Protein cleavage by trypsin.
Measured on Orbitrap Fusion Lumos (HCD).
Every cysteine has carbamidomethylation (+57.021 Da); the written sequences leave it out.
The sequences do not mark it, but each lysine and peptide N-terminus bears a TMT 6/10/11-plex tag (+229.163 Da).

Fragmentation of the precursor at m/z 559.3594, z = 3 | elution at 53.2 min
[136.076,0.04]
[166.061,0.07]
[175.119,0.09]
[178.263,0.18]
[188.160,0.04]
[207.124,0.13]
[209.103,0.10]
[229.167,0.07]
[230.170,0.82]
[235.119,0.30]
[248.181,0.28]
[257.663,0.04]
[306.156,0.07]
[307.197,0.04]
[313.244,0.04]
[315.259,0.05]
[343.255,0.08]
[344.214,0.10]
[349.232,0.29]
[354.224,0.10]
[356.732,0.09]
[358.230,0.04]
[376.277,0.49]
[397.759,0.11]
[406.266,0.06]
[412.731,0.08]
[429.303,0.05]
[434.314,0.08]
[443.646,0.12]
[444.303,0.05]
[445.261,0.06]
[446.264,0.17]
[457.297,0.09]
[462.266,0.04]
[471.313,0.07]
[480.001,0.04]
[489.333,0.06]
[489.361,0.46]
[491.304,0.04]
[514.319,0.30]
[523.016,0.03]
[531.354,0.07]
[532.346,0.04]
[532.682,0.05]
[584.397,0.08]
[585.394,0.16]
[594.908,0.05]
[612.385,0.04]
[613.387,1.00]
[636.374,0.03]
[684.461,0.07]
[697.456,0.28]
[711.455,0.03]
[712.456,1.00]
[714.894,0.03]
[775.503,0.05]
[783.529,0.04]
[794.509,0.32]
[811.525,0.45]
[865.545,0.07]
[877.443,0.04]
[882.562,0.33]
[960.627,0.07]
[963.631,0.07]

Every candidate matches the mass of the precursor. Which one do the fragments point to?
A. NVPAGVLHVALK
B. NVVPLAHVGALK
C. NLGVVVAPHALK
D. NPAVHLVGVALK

Selected: C, NLGVVVAPHALK.

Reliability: high
Fragment matches: y1 at 376.277, y2 at 489.361, y4 at 697.456, y4^2 at 349.232, y5 at 794.509, y5^2 at 397.759, y6 at 865.545, y8^2 at 532.346, b1 at 344.214, b2 at 457.297, b3 at 514.319, b4 at 613.387, b5 at 712.456, b6 at 811.525, b7 at 882.562, a2 at 429.303, a4 at 585.394, a5 at 684.461, a6 at 783.529, int. PH-CO at 207.124, int. HA at 209.103, int. PH at 235.119, int. APH at 306.156, whole tag at 230.170